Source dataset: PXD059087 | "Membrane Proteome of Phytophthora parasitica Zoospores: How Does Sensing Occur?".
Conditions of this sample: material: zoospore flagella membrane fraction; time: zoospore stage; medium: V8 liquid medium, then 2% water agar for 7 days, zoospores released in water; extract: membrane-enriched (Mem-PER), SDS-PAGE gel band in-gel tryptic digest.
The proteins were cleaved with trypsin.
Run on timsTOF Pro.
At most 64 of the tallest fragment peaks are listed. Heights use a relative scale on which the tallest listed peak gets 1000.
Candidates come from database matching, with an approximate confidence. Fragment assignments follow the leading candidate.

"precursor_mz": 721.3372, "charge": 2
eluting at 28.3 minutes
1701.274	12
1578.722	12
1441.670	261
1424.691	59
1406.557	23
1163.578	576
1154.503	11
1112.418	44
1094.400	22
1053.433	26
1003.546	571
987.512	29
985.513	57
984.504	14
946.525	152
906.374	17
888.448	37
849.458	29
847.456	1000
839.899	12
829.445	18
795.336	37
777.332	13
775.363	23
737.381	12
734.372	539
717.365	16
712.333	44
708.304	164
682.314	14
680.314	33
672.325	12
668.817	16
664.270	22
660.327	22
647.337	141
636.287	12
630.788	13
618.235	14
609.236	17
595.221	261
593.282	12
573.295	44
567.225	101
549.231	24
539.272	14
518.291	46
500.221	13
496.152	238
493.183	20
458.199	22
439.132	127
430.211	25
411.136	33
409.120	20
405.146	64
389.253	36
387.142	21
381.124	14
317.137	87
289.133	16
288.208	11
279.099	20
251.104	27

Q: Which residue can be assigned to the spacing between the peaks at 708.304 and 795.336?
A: Gap 87.032: serine (S), residue mass 87.032.

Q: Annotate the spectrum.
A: 288.208 = y2 +LR, 389.253 = y3 +T, 518.291 = y4 +E, 647.337 = y5 +E, 734.372 = y6 +S, 847.456 = y7 +L, 946.525 = y8 +V, 1003.546 = y9 +G, 1163.578 = y10 +C[Carbamidomethyl], 279.099 = b2 +DY, 439.132 = b3 +C[Carbamidomethyl], 496.152 = b4 +G, 595.221 = b5 +V, 708.304 = b6 +L, 795.336 = b7 +S, 1053.433 = b9 +EE, 829.445 = y7-H2O, 777.332 = b7-H2O, 906.374 = b8-H2O, 251.104 = a2, 411.136 = a3, 567.225 = a5, 680.314 = a6, 712.333 = precursor-H2O 2+, 1441.670 = precursor, 381.124 = int(YC[Carbamidomethyl]G), 430.211 = int(C[Carbamidomethyl]GVL)

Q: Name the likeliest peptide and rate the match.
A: DYC[Carbamidomethyl]GVLSEETLR - firm